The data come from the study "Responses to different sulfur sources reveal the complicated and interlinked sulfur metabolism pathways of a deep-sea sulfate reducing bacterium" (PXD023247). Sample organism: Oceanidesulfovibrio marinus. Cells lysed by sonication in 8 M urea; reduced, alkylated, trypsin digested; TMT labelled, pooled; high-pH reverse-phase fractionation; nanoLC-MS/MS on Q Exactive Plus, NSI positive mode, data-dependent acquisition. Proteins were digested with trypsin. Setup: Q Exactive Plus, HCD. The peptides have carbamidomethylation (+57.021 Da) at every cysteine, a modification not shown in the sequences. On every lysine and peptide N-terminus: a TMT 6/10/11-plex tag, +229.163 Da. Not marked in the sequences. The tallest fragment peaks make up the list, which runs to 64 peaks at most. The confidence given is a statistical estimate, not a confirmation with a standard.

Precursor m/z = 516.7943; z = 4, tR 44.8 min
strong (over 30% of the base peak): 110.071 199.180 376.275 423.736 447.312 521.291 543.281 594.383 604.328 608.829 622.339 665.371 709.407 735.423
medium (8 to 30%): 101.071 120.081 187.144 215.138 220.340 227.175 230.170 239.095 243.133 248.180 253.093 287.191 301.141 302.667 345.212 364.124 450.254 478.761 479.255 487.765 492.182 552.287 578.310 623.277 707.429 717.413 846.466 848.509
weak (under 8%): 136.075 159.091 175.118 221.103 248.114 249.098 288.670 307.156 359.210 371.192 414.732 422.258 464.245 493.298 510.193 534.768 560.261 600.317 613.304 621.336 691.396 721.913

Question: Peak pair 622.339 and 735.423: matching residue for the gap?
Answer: With a residue mass of 113.084, leucine or isoleucine (L/I) matches the gap of 113.084.

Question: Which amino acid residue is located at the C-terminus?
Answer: It is lysine (K).

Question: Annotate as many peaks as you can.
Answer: 376.275 (y1), 447.312 (y2), 594.383 (y3), 709.407 (y4), 846.466 (y5), 423.736 (y5(2+)), 487.765 (y6(2+)), 552.287 (y7(2+)), 608.829 (y8(2+)), 665.371 (y9(2+)), 721.913 (y10(2+)), 287.191 (b1), 450.254 (b2), 521.291 (b3), 622.339 (b4), 735.423 (b5), 848.509 (b6), 691.396 (y4-H2O), 414.732 (y5-H2O(2+)), 478.761 (y6-H2O(2+)), 479.255 (y6-NH3(2+)), 543.281 (y7-H2O(2+)), 600.317 (y8-NH3(2+)), 604.328 (b4-H2O), 717.413 (b5-H2O), 422.258 (a2), 493.298 (a3), 707.429 (a5), 187.144 (internal TL-CO), 199.180 (internal LL-CO), 215.138 (internal TL), 227.175 (internal LL), 243.133 (internal LE), 253.093 (internal HD), 371.192 (internal LEQ), 510.193 (internal EQHD), 101.071 (imm. Q), 110.071 (imm. H), 120.081 (imm. F), 136.075 (imm. Y), 230.170 (whole tag)

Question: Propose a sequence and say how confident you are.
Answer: GYATLLLEQHDFAK - 99%

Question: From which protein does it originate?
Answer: FAD-dependent oxidoreductase (DQK91_16770, A0A6P1ZDK9), residues 39 to 52; the same sequence is also encoded elsewhere (other genes: 1).

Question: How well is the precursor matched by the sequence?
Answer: The m/z should be 516.7937 in theory, so the error is +1.1 ppm.